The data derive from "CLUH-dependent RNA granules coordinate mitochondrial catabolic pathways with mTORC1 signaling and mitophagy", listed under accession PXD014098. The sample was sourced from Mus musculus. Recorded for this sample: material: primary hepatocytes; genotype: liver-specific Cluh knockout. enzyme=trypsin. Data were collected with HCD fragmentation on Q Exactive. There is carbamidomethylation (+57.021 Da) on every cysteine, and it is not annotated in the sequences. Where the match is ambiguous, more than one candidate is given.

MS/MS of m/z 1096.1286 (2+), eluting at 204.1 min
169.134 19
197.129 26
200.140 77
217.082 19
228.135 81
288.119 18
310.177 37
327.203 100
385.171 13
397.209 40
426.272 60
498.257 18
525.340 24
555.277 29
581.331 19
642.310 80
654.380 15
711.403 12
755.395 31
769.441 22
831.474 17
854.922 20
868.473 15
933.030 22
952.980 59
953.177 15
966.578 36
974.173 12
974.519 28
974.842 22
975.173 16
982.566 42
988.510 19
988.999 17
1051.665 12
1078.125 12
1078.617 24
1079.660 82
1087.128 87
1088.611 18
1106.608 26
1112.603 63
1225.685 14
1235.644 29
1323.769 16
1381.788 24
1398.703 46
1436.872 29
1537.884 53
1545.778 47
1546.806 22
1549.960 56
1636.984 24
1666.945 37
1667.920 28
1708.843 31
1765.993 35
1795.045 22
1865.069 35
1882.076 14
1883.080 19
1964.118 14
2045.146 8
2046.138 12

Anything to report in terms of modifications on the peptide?
No, there is none to report.

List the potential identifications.
NIVVVEGVRIPFLLSGTSYK
Certainty: almost certain
Other contenders: none found

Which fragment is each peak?
200.140: a2
228.135: b2
310.177: y2
327.203: b3
397.209: y3
426.272: b4
498.257: y4
525.340: b5
555.277: y5
642.310: y6
654.380: b6
711.403: b7
755.395: y7
769.441: y14^2
868.473: y8
933.030: y17^2
966.578: b9
982.566: y18^2
1051.665: a10
1079.660: b10
1087.128: prec-H2O^2
1112.603: y10
1225.685: y11
1323.769: b12
1381.788: y12
1436.872: b13
1537.884: y14
1549.960: b14
1636.984: b15
1765.993: y16
1795.045: b17
1865.069: y17
1882.076: b18
1883.080: b18 M+1
1964.118: y18
2045.146: b19
2046.138: b19 M+1

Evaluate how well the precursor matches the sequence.
Taking 1096.1279 as the calculated m/z, the error equals +0.6 ppm.

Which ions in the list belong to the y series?
y2, y3, y4, y5, y6, y7, y8, y10, y11, y12, y14, y16, y17 and y18.

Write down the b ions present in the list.
b2, b3, b4, b5, b6, b7, b9, b10, b12, b13, b14, b15, b17, b18 and b19.

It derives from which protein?
Trifunctional enzyme subunit beta, mitochondrial (Hadhb, Q99JY0), residues 54 to 73.